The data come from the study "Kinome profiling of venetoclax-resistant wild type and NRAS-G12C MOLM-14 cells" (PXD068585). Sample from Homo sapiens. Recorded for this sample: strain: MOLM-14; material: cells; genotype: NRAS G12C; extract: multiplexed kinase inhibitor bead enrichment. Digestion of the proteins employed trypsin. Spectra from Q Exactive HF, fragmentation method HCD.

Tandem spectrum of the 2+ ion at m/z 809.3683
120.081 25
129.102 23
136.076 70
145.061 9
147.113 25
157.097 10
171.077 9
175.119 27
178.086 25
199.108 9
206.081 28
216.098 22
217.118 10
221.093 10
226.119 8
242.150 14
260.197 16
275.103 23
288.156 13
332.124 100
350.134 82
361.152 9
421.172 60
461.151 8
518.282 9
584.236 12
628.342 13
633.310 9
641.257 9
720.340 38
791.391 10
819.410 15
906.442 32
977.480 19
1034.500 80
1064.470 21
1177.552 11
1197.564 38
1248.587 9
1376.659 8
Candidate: [Acetyl]-YSGAYGASVSDEELK
Estimated probability: 90%
Other contenders: n/a
Formula: C70H104N16O28 | Bond coverage: 12 of 14 | Taxon: Homo sapiens | Measured neutral mass: 1616.722 Da
Explained peaks:
129.102: y_1-H2O
136.076: immonium Y
145.061: int. SG
147.113: y_1
178.086: a_1
206.081: b_1
216.098: int. SGA
221.093: int. YG
260.197: y_2
275.103: b_2-H2O
332.124: b_3-H2O
350.134: b_3
421.172: b_4
461.151: int. SDEE
518.282: y_4
584.236: b_5
633.310: y_5
641.257: b_6
720.340: y_6
819.410: y_7
906.442: y_8
977.480: y_9
1034.500: y_10
1197.564: y_11